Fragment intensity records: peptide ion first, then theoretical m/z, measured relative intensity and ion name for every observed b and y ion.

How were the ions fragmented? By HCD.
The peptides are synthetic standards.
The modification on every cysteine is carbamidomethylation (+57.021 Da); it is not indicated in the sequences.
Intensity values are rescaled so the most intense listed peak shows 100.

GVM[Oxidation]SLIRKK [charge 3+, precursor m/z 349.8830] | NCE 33
544.393 / 100 "y4"
657.477 / 59 "y5"
744.509 / 52 "y6"
431.309 / 38 "y3"
157.097 / 32 "b2"
372.758 / 32 "y6²⁺"
446.276 / 29 "y7²⁺"
147.113 / 23 "y1"
329.242 / 16 "y5²⁺"
275.208 / 11 "y2"
272.700 / 6 "y4²⁺"
304.133 / 2 "b3"

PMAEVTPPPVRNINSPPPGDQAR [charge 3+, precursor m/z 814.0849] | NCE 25
906.479 / 100 "y17²⁺"
957.003 / 50 "y18²⁺"
629.296 / 22 "b6"
429.180 / 21 "b4"
1106.577 / 18 "y21²⁺"
1006.537 / 18 "y19²⁺"
528.249 / 16 "b5"
300.138 / 10 "b3"
229.101 / 10 "b2"
857.953 / 8 "y16²⁺"
1071.059 / 8 "y20²⁺"
802.417 / 6 "b15²⁺"
374.215 / 5 "y3"
419.214 / 4 "y8²⁺"
837.421 / 4 "y8"
740.369 / 3 "y7"
1038.496 / 2 "y10"
924.453 / 2 "y9"
711.366 / 2 "y13²⁺"
701.879 / 1 "b13²⁺"
175.119 / 1 "y1"

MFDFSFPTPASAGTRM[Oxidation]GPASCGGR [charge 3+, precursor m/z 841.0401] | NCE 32
873.904 / 100 "y18²⁺"
394.143 / 35 "b3"
947.438 / 22 "y19²⁺"
990.954 / 18 "y20²⁺"
774.854 / 14 "y16²⁺"
279.116 / 13 "b2"
1122.002 / 9 "y22²⁺"
1064.489 / 7 "y21²⁺"
175.119 / 6 "y1"
825.378 / 5 "y17²⁺"
628.244 / 4 "b5"
541.212 / 3 "b4"
761.336 / 3 "y8"
536.225 / 2 "y5"
449.193 / 2 "y4"
583.264 / 2 "y11²⁺"
690.809 / 2 "y14²⁺"

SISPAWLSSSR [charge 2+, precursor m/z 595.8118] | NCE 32
903.468 / 100 "y8"
990.500 / 88 "y9"
735.378 / 81 "y6"
549.299 / 70 "y5"
452.238 / 61 "y8²⁺"
201.123 / 61 "b2"
436.215 / 57 "y4"
806.416 / 46 "y7"
495.754 / 26 "y9²⁺"
288.155 / 19 "b3"
349.183 / 10 "y3"
175.119 / 5 "y1"
262.151 / 3 "y2"
385.208 / 2 "b4"
642.325 / 2 "b6"
368.193 / 1 "y6²⁺"
456.245 / 1 "b5"
552.296 / 1 "y10²⁺"
403.711 / 1 "y7²⁺"